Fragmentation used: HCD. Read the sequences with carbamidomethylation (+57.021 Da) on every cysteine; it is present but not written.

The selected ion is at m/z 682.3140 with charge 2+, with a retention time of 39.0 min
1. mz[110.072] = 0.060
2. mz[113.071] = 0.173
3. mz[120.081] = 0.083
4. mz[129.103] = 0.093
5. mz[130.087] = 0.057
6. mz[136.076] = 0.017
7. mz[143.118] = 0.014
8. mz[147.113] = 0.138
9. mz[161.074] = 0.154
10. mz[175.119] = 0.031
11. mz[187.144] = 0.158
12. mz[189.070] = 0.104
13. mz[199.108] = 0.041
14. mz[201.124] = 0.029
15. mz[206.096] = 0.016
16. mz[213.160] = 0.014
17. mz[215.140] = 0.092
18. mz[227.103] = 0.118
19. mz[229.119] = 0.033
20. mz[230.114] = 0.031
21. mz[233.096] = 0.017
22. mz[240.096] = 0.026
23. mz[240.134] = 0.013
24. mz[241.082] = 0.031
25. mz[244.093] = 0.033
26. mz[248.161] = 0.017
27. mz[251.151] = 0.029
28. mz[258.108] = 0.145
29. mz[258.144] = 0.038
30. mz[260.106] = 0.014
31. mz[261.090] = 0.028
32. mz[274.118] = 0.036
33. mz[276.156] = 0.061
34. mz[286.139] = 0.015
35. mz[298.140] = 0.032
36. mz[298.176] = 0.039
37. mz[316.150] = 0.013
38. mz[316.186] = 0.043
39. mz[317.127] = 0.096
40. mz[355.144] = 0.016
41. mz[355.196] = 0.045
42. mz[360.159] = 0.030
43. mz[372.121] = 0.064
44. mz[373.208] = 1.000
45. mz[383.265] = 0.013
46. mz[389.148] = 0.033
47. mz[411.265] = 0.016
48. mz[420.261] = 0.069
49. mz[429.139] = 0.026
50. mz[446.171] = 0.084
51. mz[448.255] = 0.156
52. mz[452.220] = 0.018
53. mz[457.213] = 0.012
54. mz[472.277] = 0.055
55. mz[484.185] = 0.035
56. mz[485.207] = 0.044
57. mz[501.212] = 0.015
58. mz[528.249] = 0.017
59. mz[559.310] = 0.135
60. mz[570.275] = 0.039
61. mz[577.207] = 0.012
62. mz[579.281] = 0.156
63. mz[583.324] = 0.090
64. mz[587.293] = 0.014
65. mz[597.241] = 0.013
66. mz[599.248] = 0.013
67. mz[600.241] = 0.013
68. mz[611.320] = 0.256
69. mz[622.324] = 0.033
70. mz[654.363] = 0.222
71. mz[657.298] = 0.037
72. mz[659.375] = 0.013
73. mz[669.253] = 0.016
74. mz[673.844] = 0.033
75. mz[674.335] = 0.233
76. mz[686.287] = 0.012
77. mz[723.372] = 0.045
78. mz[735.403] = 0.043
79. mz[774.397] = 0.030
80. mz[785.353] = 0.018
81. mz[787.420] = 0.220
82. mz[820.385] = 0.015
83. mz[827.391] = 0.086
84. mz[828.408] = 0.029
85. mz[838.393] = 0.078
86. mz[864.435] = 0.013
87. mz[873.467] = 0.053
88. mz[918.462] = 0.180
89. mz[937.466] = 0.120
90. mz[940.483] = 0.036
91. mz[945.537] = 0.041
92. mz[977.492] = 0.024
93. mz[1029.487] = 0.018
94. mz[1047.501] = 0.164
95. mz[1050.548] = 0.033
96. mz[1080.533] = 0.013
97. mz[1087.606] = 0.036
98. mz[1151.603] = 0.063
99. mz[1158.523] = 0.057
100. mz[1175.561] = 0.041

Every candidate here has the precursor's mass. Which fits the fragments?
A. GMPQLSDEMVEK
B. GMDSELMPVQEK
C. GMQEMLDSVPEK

Final answer: C, GMQEMLDSVPEK.

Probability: 99%
Assignments:
y1-H2O	129.103
y1-NH3	130.087
y1	147.113
a2	161.074
b2	189.070
internal-PE-CO	199.108
internal-LD-CO	201.124
internal-PE	227.103
internal-LD	229.119
internal-QE-CO	230.114
internal-EM-CO	233.096
internal-QE-H2O	240.096
internal-QE	258.108
y2-H2O	258.144
internal-MQ	260.106
internal-EM	261.090
y2	276.156
internal-LDS-H2O	298.140
internal-LDS	316.150
b3	317.127
y3-H2O	355.196
internal-MLD	360.159
y3	373.208
internal-MQE	389.148
b4	446.171
y4	472.277
y5	559.310
b5	577.207
y10-H2O^2	579.281
y6	674.335
y7	787.420
y8	918.462
y9-H2O	1029.487
y9	1047.501
y10	1175.561